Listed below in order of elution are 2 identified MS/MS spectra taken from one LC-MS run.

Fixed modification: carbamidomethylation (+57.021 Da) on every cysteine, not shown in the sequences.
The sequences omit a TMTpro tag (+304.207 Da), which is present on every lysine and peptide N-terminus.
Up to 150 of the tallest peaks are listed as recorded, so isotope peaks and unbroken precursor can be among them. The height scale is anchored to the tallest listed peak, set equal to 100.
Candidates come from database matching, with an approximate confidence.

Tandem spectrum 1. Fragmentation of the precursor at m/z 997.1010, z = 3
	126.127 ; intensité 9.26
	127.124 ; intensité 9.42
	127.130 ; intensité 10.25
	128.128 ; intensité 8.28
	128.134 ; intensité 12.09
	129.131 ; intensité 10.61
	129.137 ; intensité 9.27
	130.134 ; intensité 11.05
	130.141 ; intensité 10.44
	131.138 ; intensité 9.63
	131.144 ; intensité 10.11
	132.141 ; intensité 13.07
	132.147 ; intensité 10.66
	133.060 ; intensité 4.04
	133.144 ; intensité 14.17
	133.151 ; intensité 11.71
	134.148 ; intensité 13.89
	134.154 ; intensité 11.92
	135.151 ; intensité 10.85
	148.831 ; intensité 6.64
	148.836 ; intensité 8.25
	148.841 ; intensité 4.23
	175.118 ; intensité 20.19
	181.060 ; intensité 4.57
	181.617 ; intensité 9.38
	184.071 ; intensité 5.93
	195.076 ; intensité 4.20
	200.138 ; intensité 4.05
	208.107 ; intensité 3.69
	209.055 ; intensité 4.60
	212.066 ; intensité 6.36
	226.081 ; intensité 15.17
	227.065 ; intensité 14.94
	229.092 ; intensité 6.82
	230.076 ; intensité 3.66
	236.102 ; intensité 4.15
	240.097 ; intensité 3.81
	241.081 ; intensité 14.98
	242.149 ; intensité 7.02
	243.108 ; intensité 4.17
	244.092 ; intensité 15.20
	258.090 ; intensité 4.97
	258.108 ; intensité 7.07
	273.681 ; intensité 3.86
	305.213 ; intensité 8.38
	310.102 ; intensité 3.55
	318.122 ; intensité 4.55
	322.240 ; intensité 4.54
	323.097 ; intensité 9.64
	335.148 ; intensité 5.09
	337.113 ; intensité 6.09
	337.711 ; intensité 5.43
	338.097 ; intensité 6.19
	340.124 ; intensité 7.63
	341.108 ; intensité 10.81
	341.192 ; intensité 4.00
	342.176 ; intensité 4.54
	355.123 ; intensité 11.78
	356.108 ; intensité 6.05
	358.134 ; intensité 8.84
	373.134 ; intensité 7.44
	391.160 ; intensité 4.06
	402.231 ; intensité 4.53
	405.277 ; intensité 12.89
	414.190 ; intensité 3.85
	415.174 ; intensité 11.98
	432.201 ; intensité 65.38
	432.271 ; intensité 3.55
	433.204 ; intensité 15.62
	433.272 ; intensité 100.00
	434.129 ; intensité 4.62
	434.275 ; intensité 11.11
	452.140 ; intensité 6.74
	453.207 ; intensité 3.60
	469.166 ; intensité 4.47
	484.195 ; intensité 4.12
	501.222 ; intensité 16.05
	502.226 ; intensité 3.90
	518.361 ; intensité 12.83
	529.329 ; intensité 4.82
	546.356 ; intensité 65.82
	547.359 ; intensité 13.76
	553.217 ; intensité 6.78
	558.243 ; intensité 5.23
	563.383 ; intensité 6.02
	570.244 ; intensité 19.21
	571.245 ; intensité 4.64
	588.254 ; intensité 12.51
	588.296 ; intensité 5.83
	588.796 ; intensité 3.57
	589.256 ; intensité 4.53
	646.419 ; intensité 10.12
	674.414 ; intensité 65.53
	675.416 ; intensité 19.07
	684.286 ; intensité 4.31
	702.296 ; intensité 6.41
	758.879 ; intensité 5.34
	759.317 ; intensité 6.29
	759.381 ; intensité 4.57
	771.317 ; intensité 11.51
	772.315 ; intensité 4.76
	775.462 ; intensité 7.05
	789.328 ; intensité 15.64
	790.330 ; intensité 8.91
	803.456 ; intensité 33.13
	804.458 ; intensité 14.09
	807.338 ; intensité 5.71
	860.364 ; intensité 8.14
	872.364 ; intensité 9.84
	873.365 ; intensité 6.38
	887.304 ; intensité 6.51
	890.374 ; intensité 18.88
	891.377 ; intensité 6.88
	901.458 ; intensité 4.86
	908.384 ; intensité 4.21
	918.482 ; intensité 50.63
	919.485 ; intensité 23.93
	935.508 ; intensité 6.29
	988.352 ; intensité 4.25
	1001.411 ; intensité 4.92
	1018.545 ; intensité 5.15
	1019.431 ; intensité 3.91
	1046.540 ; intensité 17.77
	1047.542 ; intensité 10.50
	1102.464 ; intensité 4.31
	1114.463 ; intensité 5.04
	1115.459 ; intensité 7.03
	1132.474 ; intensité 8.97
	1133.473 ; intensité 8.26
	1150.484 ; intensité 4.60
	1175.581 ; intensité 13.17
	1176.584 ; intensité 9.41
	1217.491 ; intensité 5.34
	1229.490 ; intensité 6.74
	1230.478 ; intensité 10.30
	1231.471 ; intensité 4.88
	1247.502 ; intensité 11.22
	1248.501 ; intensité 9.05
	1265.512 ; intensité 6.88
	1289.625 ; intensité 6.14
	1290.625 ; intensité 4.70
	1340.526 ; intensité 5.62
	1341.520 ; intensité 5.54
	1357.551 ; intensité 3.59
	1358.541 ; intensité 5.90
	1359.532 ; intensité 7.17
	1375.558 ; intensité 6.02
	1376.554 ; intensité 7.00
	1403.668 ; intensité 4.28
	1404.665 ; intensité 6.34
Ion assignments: y1 175.118, y2 335.148, y3 432.201, y7 887.304, y8 988.352, b1 433.272, b2 546.356, b3 674.414, b4 803.456, b5 918.482, b6 1046.540, b7 1175.581, b8 1289.625, b9 1403.668, y2-NH3 318.122, y3-H2O 414.190, y3-NH3 415.174, y4-H3PO4 501.222, y5-H3PO4 588.254, y6-H3PO4 702.296, y7-H3PO4 789.328, y8-H3PO4 890.374, y10-H3PO4 1132.474, y11-H3PO4 1247.502, y12-H3PO4 1375.558, b2-NH3 529.329, b5-NH3 901.458, a1 405.277, a2 518.361, a3 646.419, a4 775.462, a6 1018.545, int NN 229.092, int DN 230.076, int QE-H2O 240.097, int LQ 242.149, int NQ 243.108, int DQ 244.092, int PC 258.090, int QE 258.108, int ENN-H2O 340.124, int NNL 342.176, int QED-H2O 355.123, int ENN 358.134, int QED 373.134, tag ion 305.213, tag reporter 126.127, tag reporter 127.124, tag reporter 127.130, tag reporter 128.128, tag reporter 128.134, tag reporter 129.131, tag reporter 129.137, tag reporter 130.134, tag reporter 130.141, tag reporter 131.138, tag reporter 131.144, tag reporter 132.141, tag reporter 132.147, tag reporter 133.144, tag reporter 133.151, tag reporter 134.148, tag reporter 134.154, tag reporter 135.151, y3 M+1 433.204, b1 M+1 434.275, y4-H3PO4 M+1 502.226, b2 M+1 547.359, y5-H3PO4 M+1 589.256, b3 M+1 675.416, y7-H3PO4 M+1 790.330, b4 M+1 804.458, y8-H3PO4 M+1 891.377, b5 M+1 919.485, b6 M+1 1047.542, y10-H3PO4 M+1 1133.473, b7 M+1 1176.584, y11-H3PO4 M+1 1248.501, b8 M+1 1290.625, y12-H3PO4 M+1 1376.554, b9 M+1 1404.665
Hits:
  QLQEDQENNLQDNQTSNSS[+79.9663]PCR (very strong, 98%)
Molecular formula: C108[13C]7H187N36[15N]2O51PS
Theoretical neutral mass: 2988.2841 Da
Matched intensity: 72%
Bonds covered: 14 of 21
Organism: Homo sapiens
Residues the ladder does not order: L10-Q14, S16-S19

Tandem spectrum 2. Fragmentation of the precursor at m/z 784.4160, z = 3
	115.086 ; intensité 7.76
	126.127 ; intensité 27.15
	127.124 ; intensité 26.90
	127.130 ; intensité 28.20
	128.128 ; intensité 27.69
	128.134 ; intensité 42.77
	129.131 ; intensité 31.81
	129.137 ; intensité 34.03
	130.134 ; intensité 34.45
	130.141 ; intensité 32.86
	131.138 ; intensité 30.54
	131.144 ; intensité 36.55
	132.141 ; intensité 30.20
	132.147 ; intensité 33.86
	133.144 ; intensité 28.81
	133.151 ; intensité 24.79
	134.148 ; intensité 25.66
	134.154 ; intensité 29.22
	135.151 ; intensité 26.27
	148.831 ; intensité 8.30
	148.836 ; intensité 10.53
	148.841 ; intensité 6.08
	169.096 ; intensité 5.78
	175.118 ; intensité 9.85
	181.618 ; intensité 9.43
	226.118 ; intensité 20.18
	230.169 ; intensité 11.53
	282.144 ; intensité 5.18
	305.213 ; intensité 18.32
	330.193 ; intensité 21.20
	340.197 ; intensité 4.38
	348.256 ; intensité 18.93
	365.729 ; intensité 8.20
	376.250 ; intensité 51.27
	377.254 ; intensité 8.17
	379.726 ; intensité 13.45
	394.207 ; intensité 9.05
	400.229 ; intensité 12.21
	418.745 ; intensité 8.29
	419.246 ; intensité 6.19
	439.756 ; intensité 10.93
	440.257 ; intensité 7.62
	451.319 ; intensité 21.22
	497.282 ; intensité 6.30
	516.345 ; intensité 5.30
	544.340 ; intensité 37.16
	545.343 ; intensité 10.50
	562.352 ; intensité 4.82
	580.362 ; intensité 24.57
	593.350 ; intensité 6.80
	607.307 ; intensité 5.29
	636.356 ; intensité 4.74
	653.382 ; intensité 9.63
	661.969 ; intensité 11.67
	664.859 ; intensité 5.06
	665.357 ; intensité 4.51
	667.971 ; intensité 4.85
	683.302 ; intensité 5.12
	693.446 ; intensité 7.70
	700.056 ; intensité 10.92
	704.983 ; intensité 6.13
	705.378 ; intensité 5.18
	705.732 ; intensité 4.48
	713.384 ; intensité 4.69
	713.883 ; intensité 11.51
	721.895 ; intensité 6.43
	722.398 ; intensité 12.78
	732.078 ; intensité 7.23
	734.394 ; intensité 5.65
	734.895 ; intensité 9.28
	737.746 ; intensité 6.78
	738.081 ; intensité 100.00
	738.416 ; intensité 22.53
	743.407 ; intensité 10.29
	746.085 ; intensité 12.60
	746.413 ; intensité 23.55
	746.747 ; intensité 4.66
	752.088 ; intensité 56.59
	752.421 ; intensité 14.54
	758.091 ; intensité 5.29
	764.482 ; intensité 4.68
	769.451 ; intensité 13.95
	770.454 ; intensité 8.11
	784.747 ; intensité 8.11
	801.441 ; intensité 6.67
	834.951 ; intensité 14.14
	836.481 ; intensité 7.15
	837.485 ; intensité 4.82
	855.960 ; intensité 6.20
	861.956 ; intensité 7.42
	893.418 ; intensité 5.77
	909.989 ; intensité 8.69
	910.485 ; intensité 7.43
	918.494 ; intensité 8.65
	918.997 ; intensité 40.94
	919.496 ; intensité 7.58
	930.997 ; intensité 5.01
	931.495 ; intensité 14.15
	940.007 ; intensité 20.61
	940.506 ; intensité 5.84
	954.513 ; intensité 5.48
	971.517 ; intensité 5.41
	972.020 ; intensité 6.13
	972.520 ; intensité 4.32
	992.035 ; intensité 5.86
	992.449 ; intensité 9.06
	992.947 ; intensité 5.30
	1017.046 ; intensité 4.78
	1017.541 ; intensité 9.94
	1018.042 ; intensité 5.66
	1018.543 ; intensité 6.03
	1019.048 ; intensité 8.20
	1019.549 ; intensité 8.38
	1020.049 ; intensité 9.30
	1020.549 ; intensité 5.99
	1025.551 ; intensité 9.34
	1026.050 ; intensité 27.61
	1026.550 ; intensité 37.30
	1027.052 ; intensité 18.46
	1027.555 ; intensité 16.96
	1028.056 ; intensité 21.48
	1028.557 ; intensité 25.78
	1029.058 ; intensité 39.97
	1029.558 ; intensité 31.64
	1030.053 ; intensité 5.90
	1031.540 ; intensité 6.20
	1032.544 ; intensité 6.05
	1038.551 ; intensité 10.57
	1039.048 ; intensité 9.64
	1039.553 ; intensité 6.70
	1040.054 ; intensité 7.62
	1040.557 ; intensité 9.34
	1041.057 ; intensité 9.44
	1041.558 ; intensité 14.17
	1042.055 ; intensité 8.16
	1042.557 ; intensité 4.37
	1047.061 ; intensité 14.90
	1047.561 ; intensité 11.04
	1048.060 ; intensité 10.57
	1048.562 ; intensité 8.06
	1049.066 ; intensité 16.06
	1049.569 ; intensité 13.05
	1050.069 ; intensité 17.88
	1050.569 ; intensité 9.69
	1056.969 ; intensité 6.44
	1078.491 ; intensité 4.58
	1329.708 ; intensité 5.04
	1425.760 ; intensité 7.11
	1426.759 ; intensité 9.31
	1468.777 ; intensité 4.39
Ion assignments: y1 175.118, y3 400.229, y5 653.382, b1 376.250, b3 544.340, b5 769.451, y5-NH3 636.356, y6-H3PO4 722.398, y7-H3PO4(2+) 439.756, a1 348.256, a3 516.345, tag ion 305.213, tag reporter 126.127, tag reporter 127.124, tag reporter 127.130, tag reporter 128.128, tag reporter 128.134, tag reporter 129.131, tag reporter 129.137, tag reporter 130.134, tag reporter 130.141, tag reporter 131.138, tag reporter 131.144, tag reporter 132.141, tag reporter 132.147, tag reporter 133.144, tag reporter 133.151, tag reporter 134.148, tag reporter 134.154, tag reporter 135.151, b1 M+1 377.254, y7-H3PO4(2+) M+1 440.257, b3 M+1 545.343, b5 M+1 770.454
Hits:
  APAPQPPSLPDRS[+79.9663]PRPQR (strong, 90%)
Molecular formula: C93[13C]7H165N30[15N]2O31P
Theoretical neutral mass: 2350.2232 Da
Matched intensity: 37%
Bonds covered: 6 of 17
Organism: Homo sapiens
Residues the ladder does not order: P2-A3, P4-Q5, P6-S13, P14-R15, P16-Q17

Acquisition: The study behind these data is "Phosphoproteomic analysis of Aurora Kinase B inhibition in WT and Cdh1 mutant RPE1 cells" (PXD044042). Taxonomy: Homo sapiens. The sample: strain: RPE1; material: cells; tmt mix: wild type and Cdh1 mutant, barasertib and untreated. Digested with trypsin. Instrument: Orbitrap Eclipse (fragmentation by HCD).